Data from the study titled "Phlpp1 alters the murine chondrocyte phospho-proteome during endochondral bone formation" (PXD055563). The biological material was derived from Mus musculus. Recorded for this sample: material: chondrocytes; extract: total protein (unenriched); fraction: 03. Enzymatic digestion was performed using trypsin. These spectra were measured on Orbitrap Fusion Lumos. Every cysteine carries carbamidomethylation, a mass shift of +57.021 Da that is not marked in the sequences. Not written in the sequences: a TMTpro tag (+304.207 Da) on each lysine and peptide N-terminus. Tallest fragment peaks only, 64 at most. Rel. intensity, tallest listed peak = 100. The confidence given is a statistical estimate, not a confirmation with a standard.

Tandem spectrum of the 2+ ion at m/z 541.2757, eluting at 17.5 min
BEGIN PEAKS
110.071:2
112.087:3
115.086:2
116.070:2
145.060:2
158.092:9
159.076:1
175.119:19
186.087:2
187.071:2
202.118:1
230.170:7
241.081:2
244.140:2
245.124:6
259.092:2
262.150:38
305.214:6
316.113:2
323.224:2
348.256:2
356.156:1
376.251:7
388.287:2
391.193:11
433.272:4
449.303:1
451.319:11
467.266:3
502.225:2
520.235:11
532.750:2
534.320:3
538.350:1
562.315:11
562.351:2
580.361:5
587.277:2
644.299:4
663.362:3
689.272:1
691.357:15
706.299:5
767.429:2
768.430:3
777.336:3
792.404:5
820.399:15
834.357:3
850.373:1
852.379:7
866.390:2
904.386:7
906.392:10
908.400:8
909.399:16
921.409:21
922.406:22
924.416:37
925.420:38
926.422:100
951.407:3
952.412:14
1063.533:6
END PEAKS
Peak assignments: {"y1 +R": 175.119, "y2 +S": 262.150, "y3 +E": 391.193, "y4 +E": 520.235, "y6 +GE": 706.299, "b1 +A": 376.251, "b2 +G": 433.272, "b3 +E": 562.315, "b4 +E": 691.357, "b5 +E": 820.399, "y1-NH3": 158.092, "y2-H2O": 244.140, "y2-NH3": 245.124, "y4-H2O": 502.225, "y6-NH3": 689.272, "a1": 348.256, "a3": 534.320, "a4": 663.362, "a5": 792.404, "int GEE": 316.113, "immonium R-NH3": 112.087, "cleaved tag": 305.214}
Rank 1: AGEEESR
Confidence: confident, 99%
PTMs: only the fixed ones
Elemental formula: C37[13C]7H73N11[15N]2O18
Theoretical neutral mass: 1080.5372 Da
Precursor error: -0.3 ppm
Backbone bonds with an ion: 6 of 6
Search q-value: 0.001